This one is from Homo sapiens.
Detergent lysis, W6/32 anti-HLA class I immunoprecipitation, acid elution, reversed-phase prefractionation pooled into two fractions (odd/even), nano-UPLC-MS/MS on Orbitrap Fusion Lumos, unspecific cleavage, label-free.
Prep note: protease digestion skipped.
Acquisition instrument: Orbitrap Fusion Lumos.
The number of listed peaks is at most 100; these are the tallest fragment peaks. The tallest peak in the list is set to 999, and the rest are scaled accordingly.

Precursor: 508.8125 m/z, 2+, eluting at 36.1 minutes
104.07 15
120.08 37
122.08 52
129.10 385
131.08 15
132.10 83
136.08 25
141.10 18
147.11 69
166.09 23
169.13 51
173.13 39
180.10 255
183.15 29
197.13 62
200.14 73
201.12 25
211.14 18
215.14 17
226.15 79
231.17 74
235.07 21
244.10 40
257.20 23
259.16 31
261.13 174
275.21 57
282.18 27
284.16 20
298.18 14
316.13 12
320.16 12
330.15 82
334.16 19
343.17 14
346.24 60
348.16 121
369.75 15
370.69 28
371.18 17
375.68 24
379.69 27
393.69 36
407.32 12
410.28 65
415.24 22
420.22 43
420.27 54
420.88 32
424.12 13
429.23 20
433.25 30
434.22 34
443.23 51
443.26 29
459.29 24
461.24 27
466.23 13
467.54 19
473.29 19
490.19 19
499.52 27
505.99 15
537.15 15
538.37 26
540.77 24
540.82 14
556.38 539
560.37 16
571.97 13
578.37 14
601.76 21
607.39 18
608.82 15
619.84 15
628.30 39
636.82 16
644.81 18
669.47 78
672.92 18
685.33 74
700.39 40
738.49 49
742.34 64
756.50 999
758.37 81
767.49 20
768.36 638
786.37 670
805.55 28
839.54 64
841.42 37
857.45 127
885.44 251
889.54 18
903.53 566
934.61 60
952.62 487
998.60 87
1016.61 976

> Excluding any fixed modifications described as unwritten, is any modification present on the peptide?
Yes, it bears oxidation on M2.

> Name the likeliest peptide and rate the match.
1. LM[Oxidation]SLPIAKK (99%)

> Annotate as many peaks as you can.
  756.50 y7
  1016.61 parent
  903.53 y8
  556.38 y5
  129.10 y1-18
  261.13 b2
  348.16 b3
  330.15 b3-18
  669.47 y6
  147.11 y1
  410.28 int PIAK
  839.54 y8-64
  197.13 b2-64
  346.24 y3
  275.21 y2
  443.23 b4-18
  738.49 y7-18
  433.25 a4
  443.26 y8-18^2+
  282.18 int PIA
  461.24 b4
  257.20 y2-18
  284.16 b3-64
  369.75 y7-18^2+
  298.18 int SLP
  320.16 a3

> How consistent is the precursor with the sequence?
+0.5 ppm, based on a calculated m/z of 508.8123.

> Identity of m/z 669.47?
The m/z 669.47 peak is y6, meaning the last 6 residues (LPIAKK), charge 1+.